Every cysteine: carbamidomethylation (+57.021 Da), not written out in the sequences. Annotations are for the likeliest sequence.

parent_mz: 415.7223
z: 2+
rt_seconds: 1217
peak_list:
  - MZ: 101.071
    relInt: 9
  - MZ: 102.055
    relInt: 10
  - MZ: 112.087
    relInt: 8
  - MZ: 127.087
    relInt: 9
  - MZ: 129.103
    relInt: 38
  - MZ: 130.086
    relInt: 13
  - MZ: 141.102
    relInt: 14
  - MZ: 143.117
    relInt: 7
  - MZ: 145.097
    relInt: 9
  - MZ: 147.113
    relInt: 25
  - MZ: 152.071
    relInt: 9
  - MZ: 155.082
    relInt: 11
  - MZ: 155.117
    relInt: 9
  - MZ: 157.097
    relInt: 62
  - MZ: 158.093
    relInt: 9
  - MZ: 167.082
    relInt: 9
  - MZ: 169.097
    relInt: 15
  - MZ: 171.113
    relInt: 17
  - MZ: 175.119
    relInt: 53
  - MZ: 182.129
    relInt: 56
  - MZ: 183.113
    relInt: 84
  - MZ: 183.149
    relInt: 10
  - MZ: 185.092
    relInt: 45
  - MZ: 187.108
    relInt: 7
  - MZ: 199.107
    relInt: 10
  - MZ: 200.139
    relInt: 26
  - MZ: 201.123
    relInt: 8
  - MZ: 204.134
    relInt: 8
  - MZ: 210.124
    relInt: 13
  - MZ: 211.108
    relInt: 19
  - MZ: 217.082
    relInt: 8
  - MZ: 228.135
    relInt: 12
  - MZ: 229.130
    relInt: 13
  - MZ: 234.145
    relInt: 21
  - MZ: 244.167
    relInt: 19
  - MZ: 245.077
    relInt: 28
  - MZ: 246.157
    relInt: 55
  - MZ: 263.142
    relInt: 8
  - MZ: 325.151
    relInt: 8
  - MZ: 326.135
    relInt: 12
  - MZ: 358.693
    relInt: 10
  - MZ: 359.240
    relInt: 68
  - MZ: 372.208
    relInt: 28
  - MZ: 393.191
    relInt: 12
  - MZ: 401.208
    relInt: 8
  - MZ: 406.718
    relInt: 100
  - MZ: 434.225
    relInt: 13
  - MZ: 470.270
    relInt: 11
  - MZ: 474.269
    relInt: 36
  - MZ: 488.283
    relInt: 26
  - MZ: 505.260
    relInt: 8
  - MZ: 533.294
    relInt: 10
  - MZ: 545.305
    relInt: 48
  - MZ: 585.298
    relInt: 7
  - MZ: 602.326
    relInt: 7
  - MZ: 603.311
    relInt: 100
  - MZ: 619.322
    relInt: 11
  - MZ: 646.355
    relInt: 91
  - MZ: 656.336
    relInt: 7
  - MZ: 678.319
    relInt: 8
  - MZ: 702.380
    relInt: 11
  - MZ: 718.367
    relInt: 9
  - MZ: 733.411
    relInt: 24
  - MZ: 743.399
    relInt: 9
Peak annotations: 603.311 y5 | 406.718 p-H2O^2 | 359.240 y3 | 246.157 y2 | 175.119 y1 | 488.283 y4 | 200.139 a2 | 211.108 b2-NH3 | 229.130 y2-NH3 | 210.124 b2-H2O | 326.135 b3-NH3 | 228.135 b2 | 470.270 y4-H2O | 702.380 y6 | 102.055 imm E | 101.071 a1 | 158.093 y1-NH3 | 325.151 b3-H2O | 112.087 imm R-NH3
Call: QVDELAR
Probability correct: 90%
Formula: C34H59N11O13; Calculated mass: 829.4294 Da; Error: +0.8 ppm; Bonds covered: 6 of 6

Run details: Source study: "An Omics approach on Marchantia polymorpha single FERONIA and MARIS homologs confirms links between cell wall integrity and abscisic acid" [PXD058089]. Material from Marchantia polymorpha was analysed. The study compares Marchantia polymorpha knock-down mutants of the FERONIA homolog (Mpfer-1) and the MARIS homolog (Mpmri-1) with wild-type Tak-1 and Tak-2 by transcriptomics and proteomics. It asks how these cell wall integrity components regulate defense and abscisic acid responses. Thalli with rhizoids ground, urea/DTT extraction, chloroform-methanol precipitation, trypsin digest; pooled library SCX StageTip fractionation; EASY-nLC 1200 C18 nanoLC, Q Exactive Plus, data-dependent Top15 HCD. The sample: run type: fraction series; material: thallus with rhizoids; pooled conditions: Tak-1, Tak-2, Mpfer-1, Mpmri-1; extract: strong cation exchange fractionation; fraction: SCX fraction 5. Peptides were produced with trypsin as the protease. Mass spectrometer Q Exactive Plus, fragmentation HCD.